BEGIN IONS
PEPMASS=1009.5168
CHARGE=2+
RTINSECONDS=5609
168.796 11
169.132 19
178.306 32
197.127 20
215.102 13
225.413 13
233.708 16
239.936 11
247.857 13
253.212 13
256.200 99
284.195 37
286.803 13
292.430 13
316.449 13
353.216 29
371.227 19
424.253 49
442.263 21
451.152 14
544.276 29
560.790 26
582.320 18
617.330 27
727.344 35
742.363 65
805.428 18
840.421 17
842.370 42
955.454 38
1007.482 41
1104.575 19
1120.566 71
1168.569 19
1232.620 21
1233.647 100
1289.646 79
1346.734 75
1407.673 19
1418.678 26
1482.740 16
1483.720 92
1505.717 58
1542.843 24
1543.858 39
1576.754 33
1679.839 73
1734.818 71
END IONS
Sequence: (+57.02)-IISAASEGGANVFTVSYFK (prob. 0.50)
Neutral mass: 2017.019 Da
Assignments: a2 (256.200), b2 (284.195), b3-H2O (353.216), b3 (371.227), b4-H2O (424.253), b4 (442.263), y4 (544.276), b6-H2O (582.320), y9 (1104.575), y11 (1232.620), y12 (1289.646), y13 (1418.678), y14 (1505.717), y15 (1576.754), y17 (1734.818)

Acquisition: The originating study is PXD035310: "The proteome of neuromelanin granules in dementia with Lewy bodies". The sample was prepared from Homo sapiens. The proteins had been digested by trypsin. Spectra were acquired by HCD fragmentation; the instrument was Orbitrap Fusion Lumos.